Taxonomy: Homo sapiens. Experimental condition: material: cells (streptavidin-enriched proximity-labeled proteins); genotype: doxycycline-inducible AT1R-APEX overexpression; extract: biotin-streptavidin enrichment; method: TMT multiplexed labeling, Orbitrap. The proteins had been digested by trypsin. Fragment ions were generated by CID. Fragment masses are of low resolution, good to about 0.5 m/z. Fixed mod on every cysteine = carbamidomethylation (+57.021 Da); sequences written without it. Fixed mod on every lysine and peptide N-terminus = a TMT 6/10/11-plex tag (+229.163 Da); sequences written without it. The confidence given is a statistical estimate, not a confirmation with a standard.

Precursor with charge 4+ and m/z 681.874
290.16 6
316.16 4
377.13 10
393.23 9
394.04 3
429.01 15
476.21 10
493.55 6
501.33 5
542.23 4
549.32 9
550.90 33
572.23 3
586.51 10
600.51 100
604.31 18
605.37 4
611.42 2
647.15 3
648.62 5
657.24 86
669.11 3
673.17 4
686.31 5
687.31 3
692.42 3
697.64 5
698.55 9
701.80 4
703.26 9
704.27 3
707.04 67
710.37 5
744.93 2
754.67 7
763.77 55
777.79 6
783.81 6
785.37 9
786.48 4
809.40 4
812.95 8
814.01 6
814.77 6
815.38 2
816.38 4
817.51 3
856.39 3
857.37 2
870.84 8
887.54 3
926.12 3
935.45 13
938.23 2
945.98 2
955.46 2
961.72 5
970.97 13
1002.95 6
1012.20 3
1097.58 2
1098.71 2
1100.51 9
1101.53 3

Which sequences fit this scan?
DGVANVAEDVLVDTPIALVQVSDR
Posterior probability: 99%
Next best: n/a

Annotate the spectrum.
y2 = 290.16, y3 = 377.13, b6++ = 393.23, y4 = 476.21, b3 = 501.33, y10++ = 549.32, b9++ = 550.90, b4 = 572.23, b10++ = 600.51, y5 = 604.31, y5 M+1 = 605.37, y12++ = 657.24, y6 = 703.26, y6 M+1 = 704.27, y13++ = 707.04, b13++ or y14++ = 763.77, b6 = 785.37, b6 M+1 = 786.48, y15++ = 812.95, y7 = 816.38, b7 = 856.39, y8 = 887.54, y17++ = 935.45, y18++ = 970.97, y10 = 1097.58, b9 = 1100.51, b9 M+1 = 1101.53

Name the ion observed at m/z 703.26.
m/z 703.26 is assigned as y6, that is, the last 6 residues (VQVSDR), charge 1+.

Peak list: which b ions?
b3, b4, b6, b7, b9 and b10.